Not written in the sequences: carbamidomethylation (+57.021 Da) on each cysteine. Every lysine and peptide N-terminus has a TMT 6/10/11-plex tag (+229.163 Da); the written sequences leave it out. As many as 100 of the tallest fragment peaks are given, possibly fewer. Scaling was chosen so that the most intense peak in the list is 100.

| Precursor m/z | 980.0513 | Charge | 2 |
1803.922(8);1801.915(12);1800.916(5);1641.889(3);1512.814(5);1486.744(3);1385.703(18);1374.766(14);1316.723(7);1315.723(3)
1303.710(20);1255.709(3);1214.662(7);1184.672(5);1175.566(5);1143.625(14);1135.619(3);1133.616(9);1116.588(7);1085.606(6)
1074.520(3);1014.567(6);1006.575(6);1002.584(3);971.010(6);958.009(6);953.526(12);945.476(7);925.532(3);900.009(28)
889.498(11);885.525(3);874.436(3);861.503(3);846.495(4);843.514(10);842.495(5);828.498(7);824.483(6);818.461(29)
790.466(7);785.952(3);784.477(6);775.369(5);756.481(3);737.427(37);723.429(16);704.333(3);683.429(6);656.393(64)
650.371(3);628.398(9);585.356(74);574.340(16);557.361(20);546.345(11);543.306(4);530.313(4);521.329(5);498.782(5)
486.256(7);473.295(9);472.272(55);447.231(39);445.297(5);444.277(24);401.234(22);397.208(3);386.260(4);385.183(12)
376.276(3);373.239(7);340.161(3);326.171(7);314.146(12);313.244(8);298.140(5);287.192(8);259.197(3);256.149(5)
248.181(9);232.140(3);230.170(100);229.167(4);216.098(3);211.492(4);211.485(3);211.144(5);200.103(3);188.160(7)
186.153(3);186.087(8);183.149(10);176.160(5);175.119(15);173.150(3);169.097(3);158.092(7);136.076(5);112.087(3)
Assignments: y(5) 486.256; y(6) 843.514; y(7) 1006.575; y(8) 1135.619; y(10) 1303.710; b(1) 287.192; b(2) 401.234; b(3) 472.272; b(4) 585.356; b(5) 656.393; b(7) 824.483; b(8) 953.526; b(9) 1116.588; b(10)^2 737.427; b(11)^2 785.952; b(12)^2 842.495; b(13)^2 900.009; a(1) 259.197; a(2) 373.239; a(3) 444.277; a(4) 557.361; a(5) 628.398; a(8) 925.532; PAE internal 298.140; PID internal 326.171; PIDA internal 397.208; EYK internal 650.371; KPID internal 683.429; PAEYK internal 818.461; Y immonium 136.076; whole tag 230.170
Peptide candidates:
- GNALAPAEYKPIDAA, 99%
Modifications: only the fixed ones | Molecular formula: C83[13C]8H145N19[15N]2O26 | Monoisotopic mass: 1958.0879 Da | Error: +0.1 ppm | Intensity explained: 55% | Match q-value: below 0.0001 | From protein: Geranylgeranyl reductase (Synpcc7942_0385, Q31RA2) | Species: Synechococcus elongatus | Stretches of unproven order: P6-A7

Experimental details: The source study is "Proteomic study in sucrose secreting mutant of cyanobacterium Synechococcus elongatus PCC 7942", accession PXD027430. Origin (species): Synechococcus elongatus PCC 7942 = FACHB-805. Sample conditions: strain: PCC 7942. Digestion of the proteins employed trypsin. What were the spectra measured on? Q Exactive HF.